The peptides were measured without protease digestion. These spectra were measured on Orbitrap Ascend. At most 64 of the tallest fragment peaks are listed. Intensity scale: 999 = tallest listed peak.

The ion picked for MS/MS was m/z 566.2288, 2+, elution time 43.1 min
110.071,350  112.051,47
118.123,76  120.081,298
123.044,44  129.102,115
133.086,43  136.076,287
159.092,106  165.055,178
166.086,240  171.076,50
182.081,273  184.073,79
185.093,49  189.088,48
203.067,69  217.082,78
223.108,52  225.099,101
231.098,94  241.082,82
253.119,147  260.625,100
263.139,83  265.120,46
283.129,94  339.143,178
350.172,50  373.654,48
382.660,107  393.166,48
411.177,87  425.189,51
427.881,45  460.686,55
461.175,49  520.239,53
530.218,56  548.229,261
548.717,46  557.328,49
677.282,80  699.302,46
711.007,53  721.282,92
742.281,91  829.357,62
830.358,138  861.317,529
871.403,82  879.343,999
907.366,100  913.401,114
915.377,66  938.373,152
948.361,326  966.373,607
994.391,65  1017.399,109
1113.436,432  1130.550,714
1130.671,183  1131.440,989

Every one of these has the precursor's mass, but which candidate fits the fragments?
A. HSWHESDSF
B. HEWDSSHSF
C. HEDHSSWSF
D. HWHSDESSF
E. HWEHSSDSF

HSWHESDSF, candidate A. For the b and y ions, the match counts are 13 for A, 6 for B, 5 for C, 6 for D and 8 for E.

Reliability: firm, 99%
Peaks accounted for: 879.343 -> b(7) | 966.373 -> b(8) | 861.317 -> b(7)-H2O | 110.071 -> imm(H) | 948.361 -> b(8)-H2O | 120.081 -> imm(F) | 548.229 -> b(4) | 166.086 -> y(1) | 339.143 -> b(5)++ | 938.373 -> a(8) | 253.119 -> y(2) | 382.660 -> b(6)++ | 159.092 -> imm(W) | 225.099 -> b(2) | 907.366 -> y(7) | 721.282 -> y(6) | 411.177 -> b(3) | 677.282 -> b(5) | 217.082 -> internal-ES | 203.067 -> internal-SD | 994.391 -> y(8) | 520.239 -> a(4) | 189.088 -> internal-ES-CO | 393.166 -> b(3)-H2O | 373.654 -> b(6)-H2O++